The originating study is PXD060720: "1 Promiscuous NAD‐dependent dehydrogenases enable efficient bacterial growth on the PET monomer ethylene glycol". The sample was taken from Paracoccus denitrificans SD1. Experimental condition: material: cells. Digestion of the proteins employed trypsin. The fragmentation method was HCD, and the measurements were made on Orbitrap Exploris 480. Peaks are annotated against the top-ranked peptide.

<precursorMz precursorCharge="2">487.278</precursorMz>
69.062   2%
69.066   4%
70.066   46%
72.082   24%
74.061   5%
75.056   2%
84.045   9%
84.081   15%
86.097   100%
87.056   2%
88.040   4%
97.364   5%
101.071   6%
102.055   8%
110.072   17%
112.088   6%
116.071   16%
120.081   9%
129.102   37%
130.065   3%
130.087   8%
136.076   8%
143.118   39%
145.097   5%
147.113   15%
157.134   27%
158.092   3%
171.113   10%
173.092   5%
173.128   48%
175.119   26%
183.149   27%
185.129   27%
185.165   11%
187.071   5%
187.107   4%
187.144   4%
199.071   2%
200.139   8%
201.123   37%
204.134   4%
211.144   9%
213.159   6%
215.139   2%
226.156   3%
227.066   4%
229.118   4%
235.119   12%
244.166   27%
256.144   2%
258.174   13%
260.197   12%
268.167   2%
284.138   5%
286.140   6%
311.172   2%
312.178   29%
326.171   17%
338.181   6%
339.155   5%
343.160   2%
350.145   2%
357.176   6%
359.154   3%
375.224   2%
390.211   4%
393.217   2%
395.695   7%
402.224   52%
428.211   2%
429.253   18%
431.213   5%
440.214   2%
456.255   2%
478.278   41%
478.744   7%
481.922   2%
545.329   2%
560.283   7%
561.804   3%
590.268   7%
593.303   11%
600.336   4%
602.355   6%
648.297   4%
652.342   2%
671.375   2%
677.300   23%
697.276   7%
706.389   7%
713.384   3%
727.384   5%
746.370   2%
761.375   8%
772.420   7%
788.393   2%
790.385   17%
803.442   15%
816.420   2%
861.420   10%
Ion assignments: {"Imm-L/I": 86.10, "y7^2": 402.22, "Imm-P": 70.07, "y4": 478.28, "a2": 143.12, "y1-18": 129.10, "y2": 244.17, "Imm-H": 110.07, "int. PID": 326.17, "Imm-K-17": 84.08, "y7": 803.44, "y1": 147.11, "y5": 593.30, "b2": 171.11, "y1-17": 130.09, "y6": 706.39, "int. PIDPH": 560.28, "Imm-D": 88.04, "y2-18": 226.16, "int. DPH": 350.15, "y7-18^2": 393.22, "b3": 268.17}
Match: GIPIDPHPK
Probability: 99%
Elemental formula: C45H72N12O12 | Theoretical neutral mass: 972.5393 Da | Backbone bonds with an ion: 6 of 8 | Protein: DNA topoisomerase 4 subunit B (parE, A1B339) | Position in protein: 87-95 | Residues the ladder does not order: G1-I2, P6-H7